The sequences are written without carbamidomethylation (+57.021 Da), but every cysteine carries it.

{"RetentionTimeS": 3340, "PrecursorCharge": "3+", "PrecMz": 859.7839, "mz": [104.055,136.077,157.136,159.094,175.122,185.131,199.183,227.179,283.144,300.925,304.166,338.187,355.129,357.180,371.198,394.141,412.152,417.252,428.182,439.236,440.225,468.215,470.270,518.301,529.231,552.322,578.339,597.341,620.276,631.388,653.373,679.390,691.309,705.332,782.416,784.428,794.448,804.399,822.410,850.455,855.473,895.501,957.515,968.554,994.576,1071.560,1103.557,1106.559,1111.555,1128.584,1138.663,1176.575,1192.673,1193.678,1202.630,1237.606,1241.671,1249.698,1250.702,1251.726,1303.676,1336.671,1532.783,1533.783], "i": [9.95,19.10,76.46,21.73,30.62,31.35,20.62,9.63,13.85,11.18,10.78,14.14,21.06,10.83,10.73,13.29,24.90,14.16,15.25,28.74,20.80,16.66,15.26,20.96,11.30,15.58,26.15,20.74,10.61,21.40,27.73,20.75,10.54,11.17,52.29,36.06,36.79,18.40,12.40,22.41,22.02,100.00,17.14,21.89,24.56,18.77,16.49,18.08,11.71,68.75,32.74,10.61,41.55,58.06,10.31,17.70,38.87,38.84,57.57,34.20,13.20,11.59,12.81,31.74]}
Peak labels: 175.122 [y1+ +R], 304.166 [y2+ +E], 417.252 [y3+ +L], 518.301 [y4+ +T], 631.388 [y5+ +L], 794.448 [y6+ +Y], 957.515 [y7+ +Y], 1071.560 [y8+ +N], 1128.584 [y9+ +G], 1241.671 [y10+ +L], 283.144 [b3+ +D[-18.0106]GK], 578.339 [b6+ +PVV], 679.390 [b7+ +T], 1106.559 [b11+], 1237.606 [b12+ +M], 1336.671 [b13+ +V], 1111.555 [y9-NH3+], 428.182 [int PSQD], 440.225 [int YYL], 104.055 [immonium M], 136.077 [immonium Y]
Shortlist:
* D[-18.0106]GKPVVTPSQDMVLGNYYLTLER, 0.75
* DGKPVVT[-18.0106]PSQDMVLGNYYLTLER, 0.05
Positional isomers that this scan does not fully resolve.
Observed mass: 2576.330 Da

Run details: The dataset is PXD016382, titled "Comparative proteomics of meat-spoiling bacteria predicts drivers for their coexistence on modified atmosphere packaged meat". Five meat-spoiling bacteria (Brochothrix thermosphacta and four lactic acid bacteria of the genera Carnobacterium and Leuconostoc) were grown in a meat simulation medium under constant aeration with air, 100% N2, 30% CO2/70% O2 or 30% CO2/70% N2. The study asks how oxygen and carbon dioxide reshape each species' proteome, using label-free quantitative proteomics of exponential-phase cells from triplicate cultures. Sample conditions: material: bacterial cells; medium: meat simulation medium; time: exponential growth phase. The enzyme used for digestion was trypsin. MS instrument: Q Exactive HF-X | fragmentation: HCD.